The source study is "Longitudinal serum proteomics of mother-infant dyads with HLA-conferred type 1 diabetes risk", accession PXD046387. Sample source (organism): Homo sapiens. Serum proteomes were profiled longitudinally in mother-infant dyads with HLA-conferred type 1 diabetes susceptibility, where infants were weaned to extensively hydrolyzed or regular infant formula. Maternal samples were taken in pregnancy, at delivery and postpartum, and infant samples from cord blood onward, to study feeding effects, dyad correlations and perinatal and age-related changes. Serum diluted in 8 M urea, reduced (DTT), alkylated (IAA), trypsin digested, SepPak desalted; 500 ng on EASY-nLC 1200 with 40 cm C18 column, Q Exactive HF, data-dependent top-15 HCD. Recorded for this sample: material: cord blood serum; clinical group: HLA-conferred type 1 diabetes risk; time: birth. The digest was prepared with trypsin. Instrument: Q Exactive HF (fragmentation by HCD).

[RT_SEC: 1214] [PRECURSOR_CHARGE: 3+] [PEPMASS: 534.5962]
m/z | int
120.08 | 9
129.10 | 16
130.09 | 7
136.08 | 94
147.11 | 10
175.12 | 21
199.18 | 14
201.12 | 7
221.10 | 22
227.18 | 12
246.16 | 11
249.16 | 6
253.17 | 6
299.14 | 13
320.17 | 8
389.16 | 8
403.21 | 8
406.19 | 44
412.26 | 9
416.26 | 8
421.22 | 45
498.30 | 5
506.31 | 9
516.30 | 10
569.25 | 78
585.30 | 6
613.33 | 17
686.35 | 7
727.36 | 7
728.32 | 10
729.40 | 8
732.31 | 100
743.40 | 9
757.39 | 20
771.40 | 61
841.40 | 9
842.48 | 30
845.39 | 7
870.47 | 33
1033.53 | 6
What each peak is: {"y1 +R": 175.12, "y2 +A": 246.16, "y3 +C[Carbamidomethyl]": 406.19, "y4 +Y": 569.25, "y5 +Y": 732.31, "y6 +I": 845.39, "b5": 585.30, "b6 +T": 686.35, "b7 +A": 757.39, "b8 +I": 870.47, "b9 +Y": 1033.53, "y3-NH3": 389.16, "b2-NH3": 253.17, "a8": 842.48, "Imm-Y": 136.08}
Match: LRAEDTAIYYC[Carbamidomethyl]AR
Confidence: 0.99
Next best: n/a
Elemental formula: C69H108N20O22S; Calculated monoisotopic mass: 1600.7668 Da; Mass error: -0.0 ppm; Intensity explained: 58%; Bonds covered: 8 of 12; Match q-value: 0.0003